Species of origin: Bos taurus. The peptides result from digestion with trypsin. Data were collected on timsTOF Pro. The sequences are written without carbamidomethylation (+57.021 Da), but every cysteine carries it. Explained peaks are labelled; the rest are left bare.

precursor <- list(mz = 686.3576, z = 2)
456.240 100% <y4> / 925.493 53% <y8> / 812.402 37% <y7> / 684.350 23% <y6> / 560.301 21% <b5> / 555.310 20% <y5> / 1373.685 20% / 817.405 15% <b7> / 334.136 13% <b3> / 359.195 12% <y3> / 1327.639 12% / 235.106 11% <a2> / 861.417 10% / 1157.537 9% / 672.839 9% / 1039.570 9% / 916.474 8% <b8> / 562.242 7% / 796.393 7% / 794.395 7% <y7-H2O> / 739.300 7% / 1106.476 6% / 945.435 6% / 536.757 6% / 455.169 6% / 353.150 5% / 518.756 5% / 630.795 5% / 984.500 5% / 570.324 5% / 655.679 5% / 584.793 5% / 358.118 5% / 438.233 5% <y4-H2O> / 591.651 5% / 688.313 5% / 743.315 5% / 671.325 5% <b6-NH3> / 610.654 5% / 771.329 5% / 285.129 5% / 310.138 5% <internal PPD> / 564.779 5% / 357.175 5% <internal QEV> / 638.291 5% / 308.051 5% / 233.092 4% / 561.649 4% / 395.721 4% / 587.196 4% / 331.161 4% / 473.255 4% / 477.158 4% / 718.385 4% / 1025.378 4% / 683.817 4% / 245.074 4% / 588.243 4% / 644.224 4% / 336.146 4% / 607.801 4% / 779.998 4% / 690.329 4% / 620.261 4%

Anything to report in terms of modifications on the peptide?
No modifications to list.

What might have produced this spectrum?
DFALLQEVPPDK (secure)

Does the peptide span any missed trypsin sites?
Zero missed sites.

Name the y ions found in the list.
y3, y4, y5, y6, y7 and y8.

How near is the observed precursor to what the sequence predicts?
By calculation the m/z is 686.3614, which means an error of -5.5 ppm.

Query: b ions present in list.
b3, b5, b7 and b8.